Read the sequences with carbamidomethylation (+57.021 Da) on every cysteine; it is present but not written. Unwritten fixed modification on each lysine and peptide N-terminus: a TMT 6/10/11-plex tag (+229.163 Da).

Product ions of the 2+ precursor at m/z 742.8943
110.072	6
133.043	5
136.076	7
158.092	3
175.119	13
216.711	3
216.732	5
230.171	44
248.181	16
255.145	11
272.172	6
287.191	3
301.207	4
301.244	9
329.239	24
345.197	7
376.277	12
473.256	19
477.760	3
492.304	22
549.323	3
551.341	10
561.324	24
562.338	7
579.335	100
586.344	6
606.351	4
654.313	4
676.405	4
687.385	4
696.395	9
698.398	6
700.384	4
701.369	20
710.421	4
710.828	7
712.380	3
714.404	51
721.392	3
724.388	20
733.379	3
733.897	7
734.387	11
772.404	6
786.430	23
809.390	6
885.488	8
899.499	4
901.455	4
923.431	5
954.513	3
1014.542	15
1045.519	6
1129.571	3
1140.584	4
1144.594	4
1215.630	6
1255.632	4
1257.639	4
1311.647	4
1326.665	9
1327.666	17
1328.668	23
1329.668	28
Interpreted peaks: 376.28 -> y1 +K, 676.41 -> y3 +NW, 1140.58 -> y7, 345.20 -> b1 +D, 809.39 -> b5, 923.43 -> b6 +N, 733.90 -> parent-H2O²⁺, 734.39 -> parent-NH3²⁺, 230.17 -> whole tag
Ranked matches: {"DSTFENWK": "fairly confident, 90%"}
Monoisotopic mass: 1483.7713 Da
Precursor mass error: +1.9 ppm
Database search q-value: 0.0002
Observed mass: 1483.774 Da

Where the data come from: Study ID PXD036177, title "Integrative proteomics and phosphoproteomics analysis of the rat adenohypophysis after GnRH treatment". This one is from Rattus norvegicus. For digestion, trypsin was used. Instrument used: Q Exactive HF. Fragmentation used: HCD.